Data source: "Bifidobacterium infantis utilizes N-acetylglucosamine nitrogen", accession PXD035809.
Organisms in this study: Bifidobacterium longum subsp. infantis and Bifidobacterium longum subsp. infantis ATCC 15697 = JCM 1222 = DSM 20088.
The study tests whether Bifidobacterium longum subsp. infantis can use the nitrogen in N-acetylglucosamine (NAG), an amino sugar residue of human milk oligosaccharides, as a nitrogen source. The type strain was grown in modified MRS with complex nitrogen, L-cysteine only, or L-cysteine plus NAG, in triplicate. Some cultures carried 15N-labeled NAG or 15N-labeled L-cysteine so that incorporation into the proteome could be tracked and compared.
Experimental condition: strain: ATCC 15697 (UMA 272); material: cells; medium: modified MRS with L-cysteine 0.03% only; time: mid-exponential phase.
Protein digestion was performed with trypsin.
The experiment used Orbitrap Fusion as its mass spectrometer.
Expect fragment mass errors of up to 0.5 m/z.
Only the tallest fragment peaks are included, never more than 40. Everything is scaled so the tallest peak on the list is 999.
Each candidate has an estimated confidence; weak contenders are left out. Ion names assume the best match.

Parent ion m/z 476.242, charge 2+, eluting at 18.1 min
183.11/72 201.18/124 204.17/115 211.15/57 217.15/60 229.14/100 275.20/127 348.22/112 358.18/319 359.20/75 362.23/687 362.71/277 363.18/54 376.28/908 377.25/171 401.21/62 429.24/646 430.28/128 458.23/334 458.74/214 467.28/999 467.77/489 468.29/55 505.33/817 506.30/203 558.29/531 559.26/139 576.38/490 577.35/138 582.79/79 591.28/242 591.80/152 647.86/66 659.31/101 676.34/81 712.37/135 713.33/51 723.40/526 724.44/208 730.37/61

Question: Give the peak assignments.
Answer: y(2) at 204.17 | y(3) at 275.20 | y(5) at 505.33 | y(6) at 576.38 | y(7) at 723.40 | y(7)(2+) at 362.23 | b(2) at 229.14 | b(2)-H2O at 211.15 | b(3)-H2O at 358.18 | b(4)-H2O at 429.24 | b(5)-H2O at 558.29 | b(6)-H2O at 659.31 | b(7)-H2O at 730.37 | a(2) at 201.18 | a(3) at 348.22 | y(4) or b(3) at 376.28 | p-H2O(2+) at 467.28 | b(4)-H2O+i at 430.28 | y(5)+i at 506.30 | b(5)-H2O+i at 559.26 | y(6)+i at 577.35 | y(7)+i at 724.44

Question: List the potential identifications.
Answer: EVFAETAGK [confident, 99%]

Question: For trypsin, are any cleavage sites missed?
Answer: Zero missed sites.

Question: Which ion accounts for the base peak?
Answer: The peak at m/z 467.28 comes from p-H2O(2+), that is, the whole peptide after loss of water.

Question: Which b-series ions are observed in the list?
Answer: b2.